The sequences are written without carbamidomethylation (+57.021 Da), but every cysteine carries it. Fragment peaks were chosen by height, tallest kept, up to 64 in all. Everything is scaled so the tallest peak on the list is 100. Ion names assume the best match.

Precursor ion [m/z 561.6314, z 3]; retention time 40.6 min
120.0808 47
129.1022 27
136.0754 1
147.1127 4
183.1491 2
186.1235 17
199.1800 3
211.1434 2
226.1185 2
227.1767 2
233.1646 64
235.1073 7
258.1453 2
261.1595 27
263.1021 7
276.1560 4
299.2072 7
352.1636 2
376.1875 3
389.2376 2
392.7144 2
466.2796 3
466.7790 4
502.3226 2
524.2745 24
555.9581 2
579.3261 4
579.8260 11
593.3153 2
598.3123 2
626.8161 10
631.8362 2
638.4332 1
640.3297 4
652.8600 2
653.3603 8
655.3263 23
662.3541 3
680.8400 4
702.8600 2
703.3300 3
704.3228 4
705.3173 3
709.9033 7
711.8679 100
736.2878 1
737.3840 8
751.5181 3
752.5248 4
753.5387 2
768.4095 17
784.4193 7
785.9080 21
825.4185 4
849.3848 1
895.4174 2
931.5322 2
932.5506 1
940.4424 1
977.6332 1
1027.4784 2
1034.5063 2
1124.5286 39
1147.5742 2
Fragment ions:
120.0808,imm. F
129.1022,y1-H2O
136.0754,imm. Y
147.1127,y1
186.1235,GK internal
199.1800,LL-CO internal
227.1767,LL internal
233.1646,a2
258.1453,y2-H2O
261.1595,b2
276.1560,y2
299.2072,LGK internal
389.2376,y3
502.3226,y4
555.9581,precursor-NH3^3
626.8161,y10^2
655.3263,y11^2
662.3541,y5
702.8600,y12-H2O^2
711.8679,y12^2
768.4095,y13^2
825.4185,y6
940.4424,y7
1027.4784,y8
1124.5286,y9
Putative peptide: FLLGKPSDYCIIEK
Estimated confidence: very strong
PTMs: only the fixed ones; Formula: C78H123N17O22S; Calculated monoisotopic mass: 1681.8749 Da; Error: -1.5 ppm; Matched intensity: 70%; Residues the ladder does not order: none

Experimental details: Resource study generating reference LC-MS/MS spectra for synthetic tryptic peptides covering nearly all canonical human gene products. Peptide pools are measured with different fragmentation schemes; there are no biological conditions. Recorded for this sample: run type: standard. The experiment used HCD for fragmentation. These are synthetic peptides, not a digest.